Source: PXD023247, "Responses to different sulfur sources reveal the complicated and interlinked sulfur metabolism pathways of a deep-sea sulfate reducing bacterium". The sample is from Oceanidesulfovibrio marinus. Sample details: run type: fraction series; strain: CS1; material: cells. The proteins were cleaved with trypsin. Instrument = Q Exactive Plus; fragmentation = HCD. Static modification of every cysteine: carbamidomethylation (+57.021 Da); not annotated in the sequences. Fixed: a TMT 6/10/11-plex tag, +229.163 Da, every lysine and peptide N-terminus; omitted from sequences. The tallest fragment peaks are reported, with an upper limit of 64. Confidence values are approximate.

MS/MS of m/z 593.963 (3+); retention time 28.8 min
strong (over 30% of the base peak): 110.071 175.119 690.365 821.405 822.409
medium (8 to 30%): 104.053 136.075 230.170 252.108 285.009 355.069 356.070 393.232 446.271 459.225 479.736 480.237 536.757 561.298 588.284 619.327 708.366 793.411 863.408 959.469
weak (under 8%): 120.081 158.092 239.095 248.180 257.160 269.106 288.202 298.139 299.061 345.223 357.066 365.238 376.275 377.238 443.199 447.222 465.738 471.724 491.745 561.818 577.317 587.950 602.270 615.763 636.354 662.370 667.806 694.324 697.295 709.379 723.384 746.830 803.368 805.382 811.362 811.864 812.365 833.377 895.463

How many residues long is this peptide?
A total of 13 residues.

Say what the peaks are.
175.119: y1 +R
345.223: y3 +AV
446.271: y4 +T
561.298: y5 +D
708.366: y6 +F
822.409: y7 +N
959.469: y8 +H
480.237: y8^2+
694.324: y12^2+
393.232: b1 +Y
619.327: b3 +PE
690.365: b4 +A
821.405: b5 +M
479.736: b6^2+ +H
536.757: b7^2+ +N
667.806: b9^2+ +FD
158.092: y1-17
257.160: y2-17
805.382: y7-17
471.724: y8-17^2+
365.238: a1
662.370: a4
793.411: a5
587.950: parent-18^3+
588.284: parent-17^3+
252.108: int(HN)
269.106: int(MH)
298.139: int(PEA)
104.053: imm(M)
110.071: imm(H)
120.081: imm(F)
136.075: imm(Y)
230.170: whole tag

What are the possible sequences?
YPEAMHNFDTAVR
Estimated confidence: near certain